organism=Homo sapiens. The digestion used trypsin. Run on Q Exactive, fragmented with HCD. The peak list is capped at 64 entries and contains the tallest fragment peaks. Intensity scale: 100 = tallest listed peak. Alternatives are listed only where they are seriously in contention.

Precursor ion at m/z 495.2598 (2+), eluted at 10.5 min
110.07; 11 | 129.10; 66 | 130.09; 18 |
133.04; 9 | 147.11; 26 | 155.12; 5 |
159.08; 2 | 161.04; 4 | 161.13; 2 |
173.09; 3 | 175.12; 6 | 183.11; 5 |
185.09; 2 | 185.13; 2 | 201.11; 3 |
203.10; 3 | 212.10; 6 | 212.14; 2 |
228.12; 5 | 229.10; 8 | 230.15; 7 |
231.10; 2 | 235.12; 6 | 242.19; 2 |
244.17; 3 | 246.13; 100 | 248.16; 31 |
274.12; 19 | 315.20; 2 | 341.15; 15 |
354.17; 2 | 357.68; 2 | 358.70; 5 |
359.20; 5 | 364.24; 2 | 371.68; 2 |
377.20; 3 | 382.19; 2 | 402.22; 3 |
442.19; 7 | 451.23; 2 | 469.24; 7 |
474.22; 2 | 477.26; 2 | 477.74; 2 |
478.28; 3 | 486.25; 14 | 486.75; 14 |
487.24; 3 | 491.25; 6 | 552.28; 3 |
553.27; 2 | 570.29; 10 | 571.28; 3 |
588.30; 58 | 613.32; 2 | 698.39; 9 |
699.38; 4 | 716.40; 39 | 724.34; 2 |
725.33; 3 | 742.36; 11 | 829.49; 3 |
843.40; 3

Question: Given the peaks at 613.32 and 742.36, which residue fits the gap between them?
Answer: The two peaks differ by 129.04; this matches glutamate (E), residue mass 129.04.

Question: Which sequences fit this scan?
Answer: C[Carbamidomethyl]IKPNETK - confident, 99%

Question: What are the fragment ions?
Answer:
129.10 → y1-18
130.09 → y1-17
133.04 → a1
147.11 → y1
203.10 → int ET-28
212.10 → int PN
230.15 → y2-18
231.10 → int ET
242.19 → int IK
246.13 → y4^2
248.16 → y2
274.12 → b2
341.15 → int PNE
358.70 → y6^2
359.20 → y3-18
371.68 → b6^2
377.20 → y3
402.22 → b3
442.19 → int PNET
469.24 → int KPNE
474.22 → y4-17
486.25 → parent-18^2
486.75 → parent-17^2
491.25 → y4
570.29 → y5-18
588.30 → y5
613.32 → b5
698.39 → y6-18
699.38 → y6-17
716.40 → y6
724.34 → b6-18
725.33 → b6-17
742.36 → b6
829.49 → y7
843.40 → b7

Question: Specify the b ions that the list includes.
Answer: b2, b3, b5, b6 and b7.

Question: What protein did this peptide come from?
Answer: Unconventional myosin-If (MYO1F, O00160), residues 584 to 591; the same sequence is also encoded elsewhere (other genes: 1).

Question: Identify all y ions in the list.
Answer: y1, y2, y3, y4, y5, y6 and y7.

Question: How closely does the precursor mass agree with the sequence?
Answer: Expected m/z 495.2579; deviation +3.9 ppm.